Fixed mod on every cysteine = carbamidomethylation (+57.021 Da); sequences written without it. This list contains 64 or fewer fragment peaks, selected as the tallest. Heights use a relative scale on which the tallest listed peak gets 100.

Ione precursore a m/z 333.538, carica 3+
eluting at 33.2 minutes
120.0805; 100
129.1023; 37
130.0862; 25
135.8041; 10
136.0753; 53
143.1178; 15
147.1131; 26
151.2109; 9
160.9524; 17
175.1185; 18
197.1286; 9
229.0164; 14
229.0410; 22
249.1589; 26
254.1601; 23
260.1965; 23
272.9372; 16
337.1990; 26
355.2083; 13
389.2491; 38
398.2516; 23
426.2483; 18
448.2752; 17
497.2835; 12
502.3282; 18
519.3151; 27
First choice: RPTAAELLK
Conf.: 99%
Modified residues: none; Chemical formula: C44H79N13O13; Calculated monoisotopic mass: 997.5920 Da; Intensity explained: 39%; Bonds covered: 6 of 8; Source protein: STE20/SPS1-related proline-alanine-rich protein kinase (STK39, Q9UEW8); Position in protein: 325-333; Taxon: Homo sapiens; Measured neutral mass: 997.592 Da
Marked peaks: 129.1023 is y1-H2O; 130.0862 is y1-NH3; 147.1131 is y1; 254.1601 is b2; 260.1965 is y2; 337.1990 is b3-H2O; 355.2083 is b3; 398.2516 is a4; 426.2483 is b4; 497.2835 is b5; 502.3282 is y4

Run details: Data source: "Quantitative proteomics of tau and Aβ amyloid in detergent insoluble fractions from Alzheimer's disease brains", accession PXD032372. Source species: Homo sapiens. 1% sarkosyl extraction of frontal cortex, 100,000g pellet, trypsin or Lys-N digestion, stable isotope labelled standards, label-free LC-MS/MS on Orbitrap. Experimental condition: material: frontal cortex; clinical group: Alzheimer's disease. Protein cleavage by trypsin. Mass spectrometer Orbitrap Eclipse, fragmentation HCD.